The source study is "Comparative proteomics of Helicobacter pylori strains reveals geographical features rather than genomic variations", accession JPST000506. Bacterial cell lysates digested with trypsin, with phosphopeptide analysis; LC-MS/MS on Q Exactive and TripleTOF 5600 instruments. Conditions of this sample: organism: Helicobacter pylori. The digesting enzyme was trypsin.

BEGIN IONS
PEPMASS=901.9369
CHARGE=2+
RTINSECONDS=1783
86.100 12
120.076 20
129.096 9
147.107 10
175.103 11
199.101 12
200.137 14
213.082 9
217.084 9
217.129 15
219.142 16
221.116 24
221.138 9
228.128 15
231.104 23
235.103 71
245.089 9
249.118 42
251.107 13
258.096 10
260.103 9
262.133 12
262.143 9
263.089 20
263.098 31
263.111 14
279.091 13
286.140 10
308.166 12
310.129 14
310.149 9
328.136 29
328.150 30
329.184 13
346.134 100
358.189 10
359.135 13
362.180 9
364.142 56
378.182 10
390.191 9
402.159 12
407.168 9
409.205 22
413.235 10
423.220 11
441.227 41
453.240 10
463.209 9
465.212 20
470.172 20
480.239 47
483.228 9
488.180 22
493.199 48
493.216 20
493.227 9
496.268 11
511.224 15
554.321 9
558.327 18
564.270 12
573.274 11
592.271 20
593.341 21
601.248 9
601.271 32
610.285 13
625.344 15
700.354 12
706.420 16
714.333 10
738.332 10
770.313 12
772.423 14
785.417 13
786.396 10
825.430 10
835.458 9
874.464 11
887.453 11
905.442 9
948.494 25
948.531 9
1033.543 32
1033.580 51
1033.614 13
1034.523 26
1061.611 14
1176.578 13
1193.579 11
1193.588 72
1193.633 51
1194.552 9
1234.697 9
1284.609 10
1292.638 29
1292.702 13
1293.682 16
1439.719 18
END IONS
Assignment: DFTFVC[+57.0215]PTEIIAFDK
Estimated probability: 99%
Alternatives: none close
Formula: C84H123N17O25S; Precursor mass error: -0.2 ppm; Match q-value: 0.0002; Species: Helicobacter pylori
Interpreted peaks: 262.143 y2; 409.205 y3; 480.239 y4; 593.341 y5; 706.420 y6; 835.458 y7; 1033.543 y9; 1193.588 y10; 1292.638 y11; 1439.719 y12; 263.098 b2; 511.224 b4; 610.285 b5; 770.313 b6; 1176.578 y10-NH3; 245.089 b2-H2O; 346.134 b3-H2O; 493.216 b4-H2O; 592.271 b5-H2O; 235.103 a2; 328.150 internal-PTE; 359.135 internal-C[+57.0215]PT; 488.180 internal-C[+57.0215]PTE